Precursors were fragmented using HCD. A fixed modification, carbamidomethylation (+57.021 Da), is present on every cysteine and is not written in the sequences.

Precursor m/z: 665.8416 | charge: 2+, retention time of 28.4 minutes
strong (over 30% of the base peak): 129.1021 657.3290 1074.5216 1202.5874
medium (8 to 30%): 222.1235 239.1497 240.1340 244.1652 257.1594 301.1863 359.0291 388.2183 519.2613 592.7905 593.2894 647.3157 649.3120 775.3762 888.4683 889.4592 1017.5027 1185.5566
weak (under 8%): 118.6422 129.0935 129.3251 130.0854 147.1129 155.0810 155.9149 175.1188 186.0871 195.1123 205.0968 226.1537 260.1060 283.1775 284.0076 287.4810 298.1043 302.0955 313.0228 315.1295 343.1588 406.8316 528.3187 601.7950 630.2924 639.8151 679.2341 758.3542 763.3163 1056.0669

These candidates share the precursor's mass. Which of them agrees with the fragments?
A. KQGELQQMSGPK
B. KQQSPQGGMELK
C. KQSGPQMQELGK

A
Number of matched b and y ions: 14 for A, 6 for B and 6 for C.

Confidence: 99%
Assigned peaks: 129.1021 [y1-H2O], 130.0854 [y1-NH3], 147.1129 [y1], 155.0810 [internal GP], 186.0871 [internal QG], 226.1537 [y2-H2O], 239.1497 [b2-H2O], 240.1340 [b2-NH3], 244.1652 [y2], 257.1594 [b2], 260.1060 [internal QM], 283.1775 [y3-H2O], 301.1863 [y3], 315.1295 [internal QGE], 388.2183 [y4], 519.2613 [y5], 592.7905 [b11++], 601.7950 [y11++], 630.2924 [y6-NH3], 647.3157 [y6], 657.3290 [precursor-NH3++], 758.3542 [y7-NH3], 775.3762 [y7], 888.4683 [y8], 1017.5027 [y9], 1074.5216 [y10], 1185.5566 [y11-NH3], 1202.5874 [y11]